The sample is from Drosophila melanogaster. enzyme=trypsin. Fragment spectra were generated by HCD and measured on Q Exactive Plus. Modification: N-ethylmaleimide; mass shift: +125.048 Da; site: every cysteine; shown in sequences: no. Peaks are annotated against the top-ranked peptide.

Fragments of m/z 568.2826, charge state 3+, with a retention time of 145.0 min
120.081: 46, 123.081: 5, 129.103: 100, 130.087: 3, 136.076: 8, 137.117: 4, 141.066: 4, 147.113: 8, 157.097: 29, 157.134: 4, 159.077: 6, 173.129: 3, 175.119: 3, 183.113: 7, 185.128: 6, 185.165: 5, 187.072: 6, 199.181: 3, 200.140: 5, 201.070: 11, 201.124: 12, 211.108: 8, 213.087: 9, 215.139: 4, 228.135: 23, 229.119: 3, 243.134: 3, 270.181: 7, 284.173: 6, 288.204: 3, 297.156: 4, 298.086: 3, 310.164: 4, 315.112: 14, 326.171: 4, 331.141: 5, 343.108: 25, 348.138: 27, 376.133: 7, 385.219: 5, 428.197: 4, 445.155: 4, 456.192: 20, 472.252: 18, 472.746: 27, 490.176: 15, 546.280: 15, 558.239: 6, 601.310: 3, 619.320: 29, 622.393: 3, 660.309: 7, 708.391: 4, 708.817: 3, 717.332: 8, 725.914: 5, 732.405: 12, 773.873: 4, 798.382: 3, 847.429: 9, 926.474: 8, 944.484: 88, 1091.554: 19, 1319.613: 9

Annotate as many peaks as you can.
120.081 -> imm F, 129.103 -> a(2), 130.087 -> y(1)-NH3, 147.113 -> y(1), 157.097 -> b(2), 200.140 -> int LN-CO, 201.124 -> int DI-CO, 213.087 -> int PD, 228.135 -> int LN, 229.119 -> int DI, 270.181 -> b(3), 284.173 -> y(2), 310.164 -> y(5)++, 315.112 -> int NC-CO, 326.171 -> int PDI, 343.108 -> int NC, 348.138 -> int CF-CO, 376.133 -> int CF, 385.219 -> y(3), 456.192 -> int LNC, 472.252 -> y(4), 472.746 -> y(8)++, 490.176 -> int NCF, 546.280 -> y(9)++, 601.310 -> y(5)-H2O, 619.320 -> y(5), 660.309 -> y(10)++, 708.817 -> y(11)-NH3++, 717.332 -> y(11)++, 732.405 -> y(6), 773.873 -> y(12)++, 847.429 -> y(7), 926.474 -> y(8)-H2O, 944.484 -> y(8), 1091.554 -> y(9), 1319.613 -> y(10)

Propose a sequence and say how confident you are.
GVLNCFPDIFSTHK (99%)